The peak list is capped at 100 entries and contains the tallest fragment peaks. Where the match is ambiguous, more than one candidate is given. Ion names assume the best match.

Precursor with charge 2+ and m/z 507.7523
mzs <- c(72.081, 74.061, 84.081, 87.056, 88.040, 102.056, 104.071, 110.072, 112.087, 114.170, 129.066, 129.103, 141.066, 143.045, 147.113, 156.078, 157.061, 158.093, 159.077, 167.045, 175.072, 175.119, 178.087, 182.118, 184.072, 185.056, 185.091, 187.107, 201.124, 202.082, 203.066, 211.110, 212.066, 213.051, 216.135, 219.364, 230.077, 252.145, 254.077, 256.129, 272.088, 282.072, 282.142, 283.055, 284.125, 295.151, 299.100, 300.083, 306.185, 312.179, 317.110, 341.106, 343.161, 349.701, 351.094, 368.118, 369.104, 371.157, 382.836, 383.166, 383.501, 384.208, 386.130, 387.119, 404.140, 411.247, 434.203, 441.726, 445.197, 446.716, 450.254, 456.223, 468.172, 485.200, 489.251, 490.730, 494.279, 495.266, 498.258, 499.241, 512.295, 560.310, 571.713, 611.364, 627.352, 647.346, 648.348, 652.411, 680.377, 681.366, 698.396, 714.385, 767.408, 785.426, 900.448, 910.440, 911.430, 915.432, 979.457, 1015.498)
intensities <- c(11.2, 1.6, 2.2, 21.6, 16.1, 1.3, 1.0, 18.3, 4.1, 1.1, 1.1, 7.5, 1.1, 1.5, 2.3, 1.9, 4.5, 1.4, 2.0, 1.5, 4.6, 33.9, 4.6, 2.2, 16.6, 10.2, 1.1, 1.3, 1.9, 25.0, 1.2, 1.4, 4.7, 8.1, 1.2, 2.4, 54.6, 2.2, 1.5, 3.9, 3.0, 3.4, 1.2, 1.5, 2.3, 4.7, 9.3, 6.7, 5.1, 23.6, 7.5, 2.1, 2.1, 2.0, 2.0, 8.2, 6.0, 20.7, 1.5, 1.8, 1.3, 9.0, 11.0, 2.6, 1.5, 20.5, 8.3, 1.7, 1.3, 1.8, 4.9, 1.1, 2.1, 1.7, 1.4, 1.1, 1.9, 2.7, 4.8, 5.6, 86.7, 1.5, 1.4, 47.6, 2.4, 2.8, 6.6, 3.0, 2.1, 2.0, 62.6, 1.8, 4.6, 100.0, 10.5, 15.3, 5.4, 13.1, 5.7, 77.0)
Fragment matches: {"72.081": "imm V", "74.061": "imm T", "87.056": "a1", "88.040": "imm D", "110.072": "imm H", "112.087": "imm R-NH3", "157.061": "int(SS-H2O)", "158.093": "y1-NH3", "175.072": "int(SS)", "175.119": "y1", "185.056": "int(DS-H2O)", "187.107": "int(SV)", "201.124": "int(VT)", "202.082": "a2", "203.066": "int(DS)", "212.066": "b2-H2O", "213.051": "b2-NH3", "230.077": "b2", "295.151": "y2-NH3", "299.100": "b3-H2O", "300.083": "b3-NH3", "306.185": "y5++", "312.179": "y2", "317.110": "b3", "349.701": "y6++", "384.208": "y7-H2O++", "386.130": "b4-H2O", "387.119": "b4-NH3", "404.140": "b4", "411.247": "y3", "441.726": "y8-H2O++", "485.200": "b5-H2O", "494.279": "y4-H2O", "495.266": "y4-NH3", "499.241": "precursor-NH3++", "512.295": "y4", "611.364": "y5", "681.366": "y6-NH3", "698.396": "y6", "785.426": "y7", "900.448": "y8"}
First choice: NDSSVTVHR
Estimated confidence: firm
Lower-ranked matches: -
Modified residues: none
Theoretical neutral mass: 1013.4890 Da
Precursor mass error: +1.0 ppm
Intensity explained: 69%
Backbone bonds with an ion: 8 of 8
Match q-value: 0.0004
Protein: Translation factor GUF1, mitochondrial (GUF1, Q8N442)
Location: 382-390
Order taken from the database: none

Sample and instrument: Sample from Homo sapiens. Note that the peptides were measured with no protease digestion. Recorded on orbitrap.